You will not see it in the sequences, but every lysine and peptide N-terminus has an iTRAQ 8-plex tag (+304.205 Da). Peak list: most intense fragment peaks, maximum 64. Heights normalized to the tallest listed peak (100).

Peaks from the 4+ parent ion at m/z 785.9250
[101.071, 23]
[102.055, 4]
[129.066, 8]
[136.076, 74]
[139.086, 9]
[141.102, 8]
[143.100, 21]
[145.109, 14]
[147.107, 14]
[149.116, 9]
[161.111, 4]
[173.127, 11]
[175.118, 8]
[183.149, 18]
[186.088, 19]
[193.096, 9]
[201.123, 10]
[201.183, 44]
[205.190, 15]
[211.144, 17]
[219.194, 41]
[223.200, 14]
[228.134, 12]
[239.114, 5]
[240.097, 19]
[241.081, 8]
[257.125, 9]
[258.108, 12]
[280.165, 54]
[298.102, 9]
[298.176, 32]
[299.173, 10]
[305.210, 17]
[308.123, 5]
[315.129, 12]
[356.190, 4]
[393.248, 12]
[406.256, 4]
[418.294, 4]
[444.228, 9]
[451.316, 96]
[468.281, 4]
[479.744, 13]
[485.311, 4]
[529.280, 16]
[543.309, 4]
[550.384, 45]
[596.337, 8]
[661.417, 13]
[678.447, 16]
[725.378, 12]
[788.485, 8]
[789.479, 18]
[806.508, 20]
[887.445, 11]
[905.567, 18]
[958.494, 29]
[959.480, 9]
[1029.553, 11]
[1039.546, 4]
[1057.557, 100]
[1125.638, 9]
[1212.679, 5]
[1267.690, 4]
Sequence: THTQDAVPLSLGQEFSGYVQQVK
Reliability: 0.99
PTMs: only the fixed ones
Elemental formula: C126[13C]14H222N36[15N]2O43
Calculated mass: 3139.6763 Da
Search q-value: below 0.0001
Protein: Fumarate hydratase, mitochondrial (FH, A0A3Q1FPX0)
Residues: 190-212
Organism: Acanthochromis polyacanthus
Peaks accounted for:
451.32: y1
550.38: y2
678.45: y3
806.51: y4
905.57: y5
1125.64: y7
1212.68: y8
406.26: b1
543.31: b2
887.45: b5
444.23: b5^2
958.49: b6
479.74: b6^2
1057.56: b7
529.28: b7^2
1267.69: b9
661.42: y3-NH3
788.49: y4-H2O
789.48: y4-NH3
1039.55: b7-H2O
1029.55: a7
173.13: int. LS-CO
183.15: int. PL-CO
186.09: int. GQ
201.12: int. LS
211.14: int. PL
228.13: int. VQ
239.11: int. HT
240.10: int. QE-H2O
257.13: int. QQ
258.11: int. QE
280.17: int. PLS-H2O
298.18: int. PLS
308.12: int. SGY
315.13: int. QDA
356.19: int. VQQ
468.28: int. PLSLG
596.34: int. PLSLGQ
101.07: imm Q
102.06: imm E
136.08: imm Y
305.21: cleaved tag

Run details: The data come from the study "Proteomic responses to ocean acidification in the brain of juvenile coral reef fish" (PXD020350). Organism(s): Acanthochromis polyacanthus. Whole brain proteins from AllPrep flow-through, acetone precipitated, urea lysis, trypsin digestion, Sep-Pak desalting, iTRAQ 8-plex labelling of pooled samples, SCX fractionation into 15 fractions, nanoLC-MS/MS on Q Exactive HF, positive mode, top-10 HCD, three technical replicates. Conditions of this sample: material: whole brain; time: juvenile, 5 weeks old; extract: protein, tryptic peptides, SCX fractionated; mixed channels: control and elevated CO2 (short-term, long-term, inter-generational) for sensitive and tolerant parental phenotypes. Digestion was done with trypsin. The instrument used was Q Exactive HF.